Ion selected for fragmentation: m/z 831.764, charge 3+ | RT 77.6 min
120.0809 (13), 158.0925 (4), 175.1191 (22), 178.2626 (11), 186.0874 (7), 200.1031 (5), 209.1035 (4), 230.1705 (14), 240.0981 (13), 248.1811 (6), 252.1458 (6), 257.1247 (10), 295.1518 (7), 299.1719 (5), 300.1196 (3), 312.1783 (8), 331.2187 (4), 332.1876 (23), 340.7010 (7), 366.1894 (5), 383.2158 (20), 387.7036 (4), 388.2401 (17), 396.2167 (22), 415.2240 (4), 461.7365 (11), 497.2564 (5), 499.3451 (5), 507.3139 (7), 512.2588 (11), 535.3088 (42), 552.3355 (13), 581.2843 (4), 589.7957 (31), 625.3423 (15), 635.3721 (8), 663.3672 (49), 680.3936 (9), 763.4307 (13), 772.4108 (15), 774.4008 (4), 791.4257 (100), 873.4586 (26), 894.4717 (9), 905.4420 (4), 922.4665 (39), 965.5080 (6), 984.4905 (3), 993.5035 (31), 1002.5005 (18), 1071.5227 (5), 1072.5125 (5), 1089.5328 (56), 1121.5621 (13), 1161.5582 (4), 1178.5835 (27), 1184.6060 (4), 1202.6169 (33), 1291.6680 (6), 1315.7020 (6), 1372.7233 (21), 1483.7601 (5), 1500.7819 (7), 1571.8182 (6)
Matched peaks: {"y1 +R": 175.1191, "y2 +H": 312.1783, "y3 +A": 383.2158, "y4 +E": 512.2588, "y5 +L": 625.3423, "y6 +F": 772.4108, "y7 +T": 873.4586, "y8 +E": 1002.5005, "y9 +S": 1089.5328, "y10 +L": 1202.6169, "y11 +L": 1315.7020, "y12 +G": 1372.7233, "y13 +Q": 1500.7819, "y14 +A": 1571.8182, "b1 +(tmt)-T": 331.2187, "b2 +G": 388.2401, "b3 +F": 535.3088, "b4 +Q": 663.3672, "b5 +Q": 791.4257, "b6 +M": 922.4665, "b7 +A": 993.5035, "b8 +Q": 1121.5621, "b9 +G": 1178.5835, "b10 +L": 1291.6680, "y1-NH3": 158.0925, "y2-NH3": 295.1518, "y3-NH3": 366.1894, "y8-H2O": 984.4905, "y9-H2O": 1071.5227, "y9-NH3": 1072.5125, "y10-H2O": 1184.6060, "y13-NH3": 1483.7601, "b5-NH3": 774.4008, "b6-NH3": 905.4420, "b9-NH3": 1161.5582, "a3": 507.3139, "a4": 635.3721, "a5": 763.4307, "a6": 894.4717, "a7": 965.5080, "internal QG": 186.0874, "internal AQ": 200.1031, "internal AH": 209.1035, "internal QQ": 257.1247, "internal QGL": 299.1719, "imm. F": 120.0809, "intact tag": 230.1705}
Sequence: (tmt)-TGFQQMAQGLLSETFLEAHR
Estimated confidence: 99%
Mods: a TMT 6/10/11-plex tag on the N-terminus
Bond coverage: 19 of 19
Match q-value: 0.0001
Protein: DNA replication licensing factor MCM7 (Mcm7, A0A8C2MVH8)
Protein positions: 283-302
Measured neutral mass: 2492.270 Da
Order not fixed by the main ion series: none

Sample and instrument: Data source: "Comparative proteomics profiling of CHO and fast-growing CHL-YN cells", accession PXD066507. Sample: Cricetulus griseus. Sample details: tmt channels: CHO-K1-IgG cells, CHL-YN-IgG cells, lung tissue (triplicates); fraction: 24. The protease used was trypsin. Acquisition details: instrument Orbitrap Fusion Lumos, fragmentation HCD.